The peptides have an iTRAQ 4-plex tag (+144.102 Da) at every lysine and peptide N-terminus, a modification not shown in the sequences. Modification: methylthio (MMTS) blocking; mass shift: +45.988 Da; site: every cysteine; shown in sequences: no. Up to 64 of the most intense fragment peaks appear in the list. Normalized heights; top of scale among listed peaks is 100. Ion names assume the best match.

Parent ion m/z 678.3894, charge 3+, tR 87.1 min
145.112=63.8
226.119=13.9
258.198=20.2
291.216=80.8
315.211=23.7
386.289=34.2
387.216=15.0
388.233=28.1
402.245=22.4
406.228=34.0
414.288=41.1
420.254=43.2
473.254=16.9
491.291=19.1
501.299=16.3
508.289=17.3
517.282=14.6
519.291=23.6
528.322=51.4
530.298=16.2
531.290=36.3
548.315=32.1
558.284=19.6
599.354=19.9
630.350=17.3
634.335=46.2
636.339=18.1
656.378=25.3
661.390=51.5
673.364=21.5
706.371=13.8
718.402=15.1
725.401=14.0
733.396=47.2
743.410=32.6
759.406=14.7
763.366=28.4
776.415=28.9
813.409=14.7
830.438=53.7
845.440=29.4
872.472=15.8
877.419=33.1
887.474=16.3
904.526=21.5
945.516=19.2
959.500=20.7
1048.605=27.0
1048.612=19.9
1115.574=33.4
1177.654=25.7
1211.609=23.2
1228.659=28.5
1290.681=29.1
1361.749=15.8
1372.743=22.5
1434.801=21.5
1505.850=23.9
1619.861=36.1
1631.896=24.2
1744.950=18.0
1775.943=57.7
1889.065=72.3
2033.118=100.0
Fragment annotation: [(291.216, "y1 +K"), (420.254, "y2 +E"), (548.315, "y3 +Q"), (661.390, "y4 +I"), (776.415, "y5 +D"), (1048.612, "y6 +K"), (1177.654, "y7 +E"), (1434.801, "y10 +GSL"), (1505.850, "y11 +A"), (1619.861, "y12 +N"), (1775.943, "y14 +GV"), (258.198, "b1 +I"), (315.211, "b2 +G"), (414.288, "b3 +V"), (528.322, "b4 +N"), (599.354, "b5 +A"), (656.378, "b6 +G"), (743.410, "b7 +S"), (1372.743, "b11"), (402.245, "y2-H2O"), (530.298, "y3-H2O"), (531.290, "y3-NH3"), (759.406, "y5-NH3"), (725.401, "b7-H2O"), (386.289, "a3"), (630.350, "internal LEKD")]
Call: IGVNAGSLEKDIQEK (secure)
Intensity explained: 43%
Bonds covered: 14 of 14
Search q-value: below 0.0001
Protein: 4-hydroxy-3-methylbut-2-en-1-yl diphosphate synthase (flavodoxin) (ispG, B5EJF3)
Position in protein: 134-148
Species: Acidithiobacillus ferrooxidans
Measured neutral mass: 2032.146 Da
Residues the ladder does not order: none

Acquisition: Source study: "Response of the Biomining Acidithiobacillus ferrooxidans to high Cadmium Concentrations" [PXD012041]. Sample: Acidithiobacillus ferrooxidans ATCC 53993. Sample details: strain: ATCC 53993; material: cells; itraq mix: control (114), adapted to 100 mM CdSO4 (115), 60 min shock in 75 mM CdSO4 (116). The protease used was trypsin. The data come from TripleTOF 5600.